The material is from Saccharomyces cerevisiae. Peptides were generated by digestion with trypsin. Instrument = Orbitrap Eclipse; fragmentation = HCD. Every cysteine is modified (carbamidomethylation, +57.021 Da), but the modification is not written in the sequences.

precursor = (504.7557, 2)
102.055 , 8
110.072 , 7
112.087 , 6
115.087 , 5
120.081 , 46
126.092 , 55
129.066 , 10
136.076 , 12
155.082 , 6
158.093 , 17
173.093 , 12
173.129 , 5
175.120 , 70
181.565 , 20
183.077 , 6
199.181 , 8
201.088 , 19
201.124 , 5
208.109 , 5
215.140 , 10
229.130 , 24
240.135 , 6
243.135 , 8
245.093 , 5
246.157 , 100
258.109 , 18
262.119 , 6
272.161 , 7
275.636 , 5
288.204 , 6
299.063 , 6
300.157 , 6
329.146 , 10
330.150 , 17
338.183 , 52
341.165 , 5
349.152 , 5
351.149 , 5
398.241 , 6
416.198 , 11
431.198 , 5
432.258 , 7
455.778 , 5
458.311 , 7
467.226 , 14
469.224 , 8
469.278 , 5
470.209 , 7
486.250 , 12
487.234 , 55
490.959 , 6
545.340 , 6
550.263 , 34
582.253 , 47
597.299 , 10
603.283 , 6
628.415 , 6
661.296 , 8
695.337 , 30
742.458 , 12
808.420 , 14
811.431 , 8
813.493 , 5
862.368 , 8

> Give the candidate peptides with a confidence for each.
{"EALIDEYR": "almost certain"}

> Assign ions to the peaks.
y1 (175.12), y2 (338.18), y4 (582.25), y5 (695.34), b2 (201.09), y1-NH3 (158.09), y6 (808.42), y3 (467.23), a2 (173.09), immonium Y (136.08), a1 (102.06), immonium R-NH3 (112.09), b2-H2O (183.08)

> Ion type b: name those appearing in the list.
b2.

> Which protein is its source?
Putative Xaa-Pro aminopeptidase FRA1 (FRA1, Q07825), residues 490 to 497.

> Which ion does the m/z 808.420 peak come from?
What appears at m/z 808.420 is y6, namely the last 6 residues (LIDEYR), charge 1+.

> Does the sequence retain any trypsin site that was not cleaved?
None present.